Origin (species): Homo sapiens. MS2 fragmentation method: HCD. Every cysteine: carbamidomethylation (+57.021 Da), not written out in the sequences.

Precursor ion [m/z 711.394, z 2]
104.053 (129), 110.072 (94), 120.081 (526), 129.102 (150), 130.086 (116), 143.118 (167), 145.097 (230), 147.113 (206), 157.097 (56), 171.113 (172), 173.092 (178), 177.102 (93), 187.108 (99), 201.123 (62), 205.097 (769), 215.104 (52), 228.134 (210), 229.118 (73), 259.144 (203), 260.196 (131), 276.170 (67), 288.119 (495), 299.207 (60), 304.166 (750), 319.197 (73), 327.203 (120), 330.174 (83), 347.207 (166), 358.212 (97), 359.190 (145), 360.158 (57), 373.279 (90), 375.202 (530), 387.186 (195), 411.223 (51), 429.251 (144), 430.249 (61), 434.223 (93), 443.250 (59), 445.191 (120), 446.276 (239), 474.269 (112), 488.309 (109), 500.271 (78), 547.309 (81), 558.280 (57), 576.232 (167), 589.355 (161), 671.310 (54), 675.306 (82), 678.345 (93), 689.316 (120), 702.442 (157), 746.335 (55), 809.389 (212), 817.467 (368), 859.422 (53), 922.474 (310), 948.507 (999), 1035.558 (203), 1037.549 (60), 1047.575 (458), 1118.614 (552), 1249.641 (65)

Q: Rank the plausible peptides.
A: FGVAVMDITDIIK
Probability correct: 90%

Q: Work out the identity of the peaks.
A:
104.053 → imm(M)
120.081 → imm(F)
129.102 → y1-H2O
130.086 → y1-NH3
143.118 → internal-VA-CO
147.113 → y1
157.097 → internal-GV
171.113 → internal-VA
177.102 → a2
201.123 → internal-DI-CO
205.097 → b2
228.134 → internal-GVA
229.118 → internal-DI
260.196 → y2
276.170 → a3
304.166 → b3
327.203 → internal-GVAV
347.207 → a4
360.158 → internal-MDI
373.279 → y3
375.202 → b4
443.250 → internal-ITDI
445.191 → internal-DITD
446.276 → a5
474.269 → b5
488.309 → y4
589.355 → y5
702.442 → y6
817.467 → y7
948.507 → y8
1047.575 → y9
1118.614 → y10

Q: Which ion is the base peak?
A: The ion y8 accounts for m/z 948.507: the last 8 residues (MDITDIIK), charge 1+.

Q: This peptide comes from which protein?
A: Dedicator of cytokinesis protein 2 (DOCK2, Q92608), residues 323 to 335.

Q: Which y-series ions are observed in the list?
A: y1, y2, y3, y4, y5, y6, y7, y8, y9 and y10.